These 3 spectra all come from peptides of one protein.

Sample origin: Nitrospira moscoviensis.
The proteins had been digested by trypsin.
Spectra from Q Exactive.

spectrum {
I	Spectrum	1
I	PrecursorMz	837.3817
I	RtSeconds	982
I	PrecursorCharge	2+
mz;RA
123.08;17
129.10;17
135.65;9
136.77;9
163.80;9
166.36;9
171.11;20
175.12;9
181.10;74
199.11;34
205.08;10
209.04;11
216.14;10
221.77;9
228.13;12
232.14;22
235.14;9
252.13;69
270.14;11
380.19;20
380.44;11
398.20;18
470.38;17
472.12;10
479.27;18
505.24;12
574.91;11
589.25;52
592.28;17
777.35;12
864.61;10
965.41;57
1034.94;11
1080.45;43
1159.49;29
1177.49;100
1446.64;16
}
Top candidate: GAVPTAPDGMNASGSEGR, near certain
Ions assigned:
| m/z | ion |
|---|---|
| 175.12 | y1 |
| 232.14 | y2 |
| 505.24 | y5 |
| 592.28 | y6 |
| 777.35 | y8 |
| 965.41 | y10 |
| 1080.45 | y11 |
| 1177.49 | y12 |
| 589.25 | y12^2 |
| 1446.64 | y15 |
| 228.13 | b3 |
| 1159.49 | y12-H2O |
| 479.27 | b6-H2O |
| 171.11 | int AV |
| 181.10 | int PT-H2O |
| 199.11 | int PT |
| 252.13 | int PTA-H2O |
| 270.14 | int PTA |

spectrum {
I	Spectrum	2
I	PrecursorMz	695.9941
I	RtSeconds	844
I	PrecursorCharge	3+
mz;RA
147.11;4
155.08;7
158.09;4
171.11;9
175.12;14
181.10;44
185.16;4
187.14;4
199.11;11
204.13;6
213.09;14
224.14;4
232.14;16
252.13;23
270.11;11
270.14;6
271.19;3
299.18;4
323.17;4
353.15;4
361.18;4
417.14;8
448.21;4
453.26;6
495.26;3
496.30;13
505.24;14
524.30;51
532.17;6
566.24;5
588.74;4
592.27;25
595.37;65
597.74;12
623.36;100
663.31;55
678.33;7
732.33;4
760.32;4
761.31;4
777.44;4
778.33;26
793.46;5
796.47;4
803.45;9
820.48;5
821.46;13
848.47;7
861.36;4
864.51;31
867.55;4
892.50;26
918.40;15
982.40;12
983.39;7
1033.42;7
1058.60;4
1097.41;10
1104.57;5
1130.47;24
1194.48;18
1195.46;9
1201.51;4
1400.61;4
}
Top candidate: RAAPGAVPTAPDGM(ox)N(deam)ASGSEGR, near certain
Ions assigned:
| m/z | ion |
|---|---|
| 175.12 | y1 |
| 232.14 | y2 |
| 361.18 | y3 |
| 181.10 | y3^2 |
| 448.21 | y4 |
| 505.24 | y5 |
| 592.27 | y6 |
| 663.31 | y7 |
| 778.33 | y8 |
| 982.40 | y10 |
| 1097.41 | y11 |
| 1194.48 | y12 |
| 597.74 | y12^2 |
| 299.18 | b3 |
| 453.26 | b5 |
| 524.30 | b6 |
| 623.36 | b7 |
| 821.46 | b9 |
| 892.50 | b10 |
| 1104.57 | b12 |
| 158.09 | y1-NH3 |
| 760.32 | y8-H2O |
| 761.31 | y8-NH3 |
| 918.40 | y10-CH4SO |
| 1033.42 | y11-CH4SO |
| 1130.47 | y12-CH4SO |
| 588.74 | y12-H2O^2 |
| 1201.51 | y13-CH4SO |
| 803.45 | b9-H2O |
| 271.19 | a3 |
| 496.30 | a6 |
| 595.37 | a7 |
| 864.51 | a10 |
| 155.08 | int PG |
| 171.11 | int AV |
| 199.11 | int PT |
| 213.09 | int PD |
| 270.11 | int PDG |
| 417.14 | int PDGM(ox) |
| 532.17 | int PDGM(ox)N(deam) |

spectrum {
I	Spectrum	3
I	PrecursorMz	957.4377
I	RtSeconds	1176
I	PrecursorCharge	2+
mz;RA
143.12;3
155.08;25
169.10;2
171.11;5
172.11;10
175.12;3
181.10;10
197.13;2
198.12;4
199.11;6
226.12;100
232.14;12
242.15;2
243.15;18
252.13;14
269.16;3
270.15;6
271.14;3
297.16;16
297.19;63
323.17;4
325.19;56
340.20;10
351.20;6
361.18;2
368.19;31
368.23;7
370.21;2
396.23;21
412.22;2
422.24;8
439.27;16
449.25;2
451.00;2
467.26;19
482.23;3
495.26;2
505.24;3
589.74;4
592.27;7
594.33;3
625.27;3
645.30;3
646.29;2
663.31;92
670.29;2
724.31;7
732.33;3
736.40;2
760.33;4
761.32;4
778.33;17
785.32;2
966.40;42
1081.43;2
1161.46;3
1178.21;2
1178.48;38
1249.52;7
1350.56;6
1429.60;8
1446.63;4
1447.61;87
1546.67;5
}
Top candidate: AAPGAVPTAPDGMN(deam)ASGSEGR, near certain
Ions assigned:
| m/z | ion |
|---|---|
| 175.12 | y1 |
| 232.14 | y2 |
| 361.18 | y3 |
| 505.24 | y5 |
| 592.27 | y6 |
| 663.31 | y7 |
| 778.33 | y8 |
| 966.40 | y10 |
| 1081.43 | y11 |
| 1178.48 | y12 |
| 589.74 | y12^2 |
| 1249.52 | y13 |
| 625.27 | y13^2 |
| 1350.56 | y14 |
| 1447.61 | y15 |
| 724.31 | y15^2 |
| 1546.67 | y16 |
| 297.16 | b4 |
| 368.19 | b5 |
| 467.26 | b6 |
| 736.40 | b9 |
| 645.30 | y7-H2O |
| 646.29 | y7-NH3 |
| 760.33 | y8-H2O |
| 1161.46 | y12-NH3 |
| 1429.60 | y15-H2O |
| 449.25 | b6-H2O |
| 269.16 | a4 |
| 340.20 | a5 |
| 439.27 | a6 |
| 143.12 | int AV-CO |
| 155.08 | int PG |
| 169.10 | int AP |
| 171.11 | int AV |
| 181.10 | int PT-H2O |
| 197.13 | int VP |
| 199.11 | int PT |
| 226.12 | int APG |
| 252.13 | int PTA-H2O |
| 270.15 | int PTA |
| 325.19 | int PGAV |
| 422.24 | int PGAVP |
| 482.23 | int PTAPD |

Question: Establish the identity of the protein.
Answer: Peptidoglycan-associated protein (pal, A0A0K2GHI3).

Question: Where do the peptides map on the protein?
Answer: RAAPGAVPTAPDGMNASGSEGR (45-66), AAPGAVPTAPDGMNASGSEGR (46-66), GAVPTAPDGMNASGSEGR (49-66).

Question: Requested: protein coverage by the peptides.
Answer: 22 of 246 residues, which is 9%.